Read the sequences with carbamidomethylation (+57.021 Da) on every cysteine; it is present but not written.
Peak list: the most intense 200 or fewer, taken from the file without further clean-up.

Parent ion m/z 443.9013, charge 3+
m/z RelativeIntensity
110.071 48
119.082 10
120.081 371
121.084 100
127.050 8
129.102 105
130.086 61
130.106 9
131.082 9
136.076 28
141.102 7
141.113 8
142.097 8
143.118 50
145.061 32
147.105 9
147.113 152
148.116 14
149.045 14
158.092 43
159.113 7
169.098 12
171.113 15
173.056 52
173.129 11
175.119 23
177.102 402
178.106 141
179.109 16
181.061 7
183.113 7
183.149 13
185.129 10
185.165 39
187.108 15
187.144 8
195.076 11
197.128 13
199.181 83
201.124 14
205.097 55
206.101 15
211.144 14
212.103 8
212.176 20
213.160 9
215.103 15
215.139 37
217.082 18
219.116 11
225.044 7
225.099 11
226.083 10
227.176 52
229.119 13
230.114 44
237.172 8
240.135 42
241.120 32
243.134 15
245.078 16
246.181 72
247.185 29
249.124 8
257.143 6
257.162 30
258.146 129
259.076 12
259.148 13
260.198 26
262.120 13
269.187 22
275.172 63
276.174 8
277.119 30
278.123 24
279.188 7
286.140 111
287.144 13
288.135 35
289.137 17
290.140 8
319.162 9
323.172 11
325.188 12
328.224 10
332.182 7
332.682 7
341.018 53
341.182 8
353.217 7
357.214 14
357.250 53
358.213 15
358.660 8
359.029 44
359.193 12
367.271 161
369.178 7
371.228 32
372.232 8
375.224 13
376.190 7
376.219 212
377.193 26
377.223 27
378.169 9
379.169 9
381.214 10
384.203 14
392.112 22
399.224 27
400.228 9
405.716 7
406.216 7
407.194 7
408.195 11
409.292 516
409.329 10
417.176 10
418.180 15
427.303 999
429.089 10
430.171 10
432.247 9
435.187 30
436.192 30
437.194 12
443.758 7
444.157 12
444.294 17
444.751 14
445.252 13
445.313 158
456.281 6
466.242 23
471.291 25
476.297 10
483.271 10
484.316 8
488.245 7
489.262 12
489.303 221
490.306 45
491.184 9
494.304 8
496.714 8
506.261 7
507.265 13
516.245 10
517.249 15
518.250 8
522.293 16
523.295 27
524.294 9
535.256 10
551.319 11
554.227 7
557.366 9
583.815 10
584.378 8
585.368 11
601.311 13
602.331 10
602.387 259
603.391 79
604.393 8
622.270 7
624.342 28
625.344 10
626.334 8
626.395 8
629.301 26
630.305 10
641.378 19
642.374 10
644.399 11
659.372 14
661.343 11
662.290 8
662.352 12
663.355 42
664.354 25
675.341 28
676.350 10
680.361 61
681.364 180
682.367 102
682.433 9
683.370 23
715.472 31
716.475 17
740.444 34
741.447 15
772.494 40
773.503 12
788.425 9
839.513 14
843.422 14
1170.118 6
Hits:
1. VDEM[Oxidation]VVFHPLK (highly likely)
Modified residues: oxidation on M4
Intensity explained: 14%
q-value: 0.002
Source protein: AAA domain-containing protein (GQ588_02575, A0A857DFM6)
Residues whose order the peaks leave open: V1-D2, E3-M4
Matched peaks: H immonium = 110.071 | F immonium = 120.081 | F immonium 13C = 121.084 | y1-H2O = 129.102 | y1-NH3 = 130.086 | y1-H2O 13C = 130.106 | y1 = 147.113 | y1 13C = 148.116 | a2 = 187.108 | b2 = 215.103 | y2 = 260.198 | y3 = 357.250 | y4-H2O = 476.297 | b4 = 491.184 | y4 = 494.304 | y5 = 641.378 | y6 = 740.444 | y6 13C = 741.447 | y7 = 839.513

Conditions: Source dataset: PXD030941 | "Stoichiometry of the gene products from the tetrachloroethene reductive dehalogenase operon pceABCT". Sample source (organism): Dehalobacter restrictus. Proteins were subjected to digestion with trypsin. MS2 spectra: HCD, acquired on Orbitrap Exploris 480.